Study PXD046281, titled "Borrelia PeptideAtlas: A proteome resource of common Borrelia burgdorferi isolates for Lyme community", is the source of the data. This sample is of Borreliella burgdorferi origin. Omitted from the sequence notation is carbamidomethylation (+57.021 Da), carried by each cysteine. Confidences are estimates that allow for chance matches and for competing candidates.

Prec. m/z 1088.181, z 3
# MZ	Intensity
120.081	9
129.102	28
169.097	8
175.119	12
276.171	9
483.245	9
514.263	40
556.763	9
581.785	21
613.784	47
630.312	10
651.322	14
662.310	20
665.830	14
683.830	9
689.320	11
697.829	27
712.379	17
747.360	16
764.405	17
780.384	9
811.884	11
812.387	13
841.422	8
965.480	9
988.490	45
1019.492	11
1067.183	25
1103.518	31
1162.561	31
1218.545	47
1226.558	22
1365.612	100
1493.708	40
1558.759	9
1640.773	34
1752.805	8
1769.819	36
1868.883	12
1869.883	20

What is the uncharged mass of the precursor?
By the relation M = (m/z − 1.00728) × 3, M is 3261.521 Da.

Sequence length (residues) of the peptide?
26 residues long.

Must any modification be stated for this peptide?
Yes, modified as follows: oxidation on M9.

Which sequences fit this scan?
RLEDHLSNM[Oxidation]NPAVEFKFDDFEYNFIR (0.99)

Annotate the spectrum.
120.08 -> imm. F, 169.10 -> int PA, 175.12 -> y1, 276.17 -> int FK, 483.25 -> b8++, 514.26 -> b4, 556.76 -> b9++, 613.78 -> b10++, 651.32 -> b5, 662.31 -> b11++, 689.32 -> b12-NH3++, 697.83 -> b12++, 712.38 -> y5, 747.36 -> b13++, 764.41 -> b6, 811.88 -> b14++, 812.39 -> b14++ iso1, 841.42 -> y6, 965.48 -> b8, 988.49 -> y7, 1103.52 -> y8, 1162.56 -> b10-CH4SO, 1218.55 -> y9, 1226.56 -> b10, 1365.61 -> y10, 1493.71 -> b13, 1558.76 -> b14-CH4SO, 1640.77 -> y12, 1752.81 -> b15-NH3, 1769.82 -> b15, 1868.88 -> y14, 1869.88 -> y14 iso1

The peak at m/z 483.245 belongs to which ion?
m/z 483.245: b8++, the first 8 residues (RLEDHLSN), charge 2+.

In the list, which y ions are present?
y1, y5, y6, y7, y8, y9, y10, y12 and y14.

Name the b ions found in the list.
b4, b5, b6, b8, b9, b10, b11, b12, b13, b14 and b15.